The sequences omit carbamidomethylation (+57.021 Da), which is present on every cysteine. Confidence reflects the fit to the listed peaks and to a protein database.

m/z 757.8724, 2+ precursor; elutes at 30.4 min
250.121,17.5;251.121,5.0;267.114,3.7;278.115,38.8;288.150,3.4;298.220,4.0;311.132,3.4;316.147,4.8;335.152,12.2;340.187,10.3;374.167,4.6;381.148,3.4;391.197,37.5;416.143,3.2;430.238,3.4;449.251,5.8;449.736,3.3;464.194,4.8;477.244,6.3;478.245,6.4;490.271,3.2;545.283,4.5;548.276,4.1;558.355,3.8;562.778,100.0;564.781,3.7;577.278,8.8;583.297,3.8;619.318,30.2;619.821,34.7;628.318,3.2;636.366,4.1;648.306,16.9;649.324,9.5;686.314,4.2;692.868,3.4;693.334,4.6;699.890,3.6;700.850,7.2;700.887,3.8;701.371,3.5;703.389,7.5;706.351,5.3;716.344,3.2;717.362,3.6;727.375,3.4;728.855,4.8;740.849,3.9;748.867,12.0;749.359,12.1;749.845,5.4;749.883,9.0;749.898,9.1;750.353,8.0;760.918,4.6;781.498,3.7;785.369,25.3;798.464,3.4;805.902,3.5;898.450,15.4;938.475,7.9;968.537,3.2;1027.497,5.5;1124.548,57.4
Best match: NYLPELHAIECR
Match confidence: secure, 99%
Modifications: only the fixed ones
Matched intensity: 71%
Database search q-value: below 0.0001
Order not fixed by the main ion series: C11-R12
Explained peaks: 562.778 y9++; 1124.548 y9+; 278.115 b2+; 391.197 b3+; 619.821 y10++ isotope; 619.318 y10++; 785.369 y6+; 250.121 a2+; 648.306 y5+; 898.450 y7+; 335.152 y2+; 749.359 precursor-NH3++; 748.867 precursor-H2O++; 340.187 internal LPE; 577.278 y4+; 938.475 b8+; 700.850 y11++; 477.244 internal PELH; 1027.497 y8+; 464.194 y3+; 374.167 b3-NH3+; 449.736 y7++

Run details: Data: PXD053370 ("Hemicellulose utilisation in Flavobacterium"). organism=Flavobacterium sp. F52. Recorded for this sample: strain: DSM2064 (UW101); material: whole cells; medium: minimal A medium with xyloglucan. The protease here was trypsin. Tandem mass spectra were obtained on Orbitrap Fusion.